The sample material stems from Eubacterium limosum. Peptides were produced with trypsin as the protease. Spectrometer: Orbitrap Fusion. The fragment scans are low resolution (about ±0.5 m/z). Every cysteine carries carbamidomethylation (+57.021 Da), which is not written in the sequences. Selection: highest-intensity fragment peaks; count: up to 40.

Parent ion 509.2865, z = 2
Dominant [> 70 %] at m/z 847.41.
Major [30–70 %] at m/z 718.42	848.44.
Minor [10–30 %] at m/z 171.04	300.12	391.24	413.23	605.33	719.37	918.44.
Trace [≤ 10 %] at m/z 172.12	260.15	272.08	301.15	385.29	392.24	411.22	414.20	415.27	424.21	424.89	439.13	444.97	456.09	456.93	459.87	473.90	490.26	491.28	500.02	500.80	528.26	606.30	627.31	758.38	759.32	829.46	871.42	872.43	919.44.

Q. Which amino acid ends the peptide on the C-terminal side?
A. Lysine (K).

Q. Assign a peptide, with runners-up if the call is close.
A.
1. VAELDVMLK - confident

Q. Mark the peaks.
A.
y_2+ 260.15
y_3+ 391.24
y_4+ 490.26
y_5+ 605.33
y_6+ 718.42
y_7+ 847.41
y_7++ 424.21
y_8+ 918.44
y_8++ 459.87
b_2+ 171.04
b_3+ 300.12
b_4+ 413.23
b_5+ 528.26
b_6+ 627.31
b_7+ 758.38
b_8+ 871.42
y_7-H2O+ 829.46
y_7-H2O++ 415.27
a_4+ 385.29
parent-H2O++ 500.02
y_3+ M+1 392.24
b_4+ M+1 414.20
y_4+ M+1 491.28
y_5+ M+1 606.30
y_6+ M+1 719.37
b_7+ M+1 759.32
y_7+ M+1 848.44
b_8+ M+1 872.43
y_8+ M+1 919.44

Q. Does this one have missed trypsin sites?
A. No missed cleavages.

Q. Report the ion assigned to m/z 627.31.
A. The identity of the m/z 627.31 peak is b_6+: the first 6 residues (VAELDV), charge 1+.

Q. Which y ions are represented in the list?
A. y2, y3, y4, y5, y6, y7 and y8.

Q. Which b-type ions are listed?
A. b2, b3, b4, b5, b6, b7 and b8.